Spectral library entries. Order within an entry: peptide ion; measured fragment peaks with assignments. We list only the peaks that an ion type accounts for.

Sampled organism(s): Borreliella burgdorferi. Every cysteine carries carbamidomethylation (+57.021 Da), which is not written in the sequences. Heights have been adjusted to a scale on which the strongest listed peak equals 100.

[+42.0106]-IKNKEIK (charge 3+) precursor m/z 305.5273
1) 86.10 | 100.0 "L/I immonium"
2) 129.10 | 39.5 "y1-H2O"
3) 84.08 | 24.4 "K-NH3 immonium"
4) 147.11 | 13.7 "y1"
5) 130.09 | 11.9 "y1-NH3"
6) 260.20 | 10.4 "y2"
7) 371.23 | 8.4 "y3-H2O"
8) 631.38 | 5.9 "y5"
9) 372.19 | 4.8 "internal-NKE"
10) 517.34 | 4.5 "y4"
11) 389.24 | 3.0 "y3"
12) 316.19 | 2.9 "y5++"
13) 485.27 | 2.5 "internal-NKEI"
14) 614.35 | 2.4 "y5-NH3"
15) 354.18 | 2.2 "internal-NKE-H2O"
16) 242.19 | 2.1 "y2-H2O"
17) 102.05 | 1.6 "E immonium"
18) 87.06 | 1.5 "N immonium"
19) 256.20 | 1.4 "a2"
Reliability: 0.99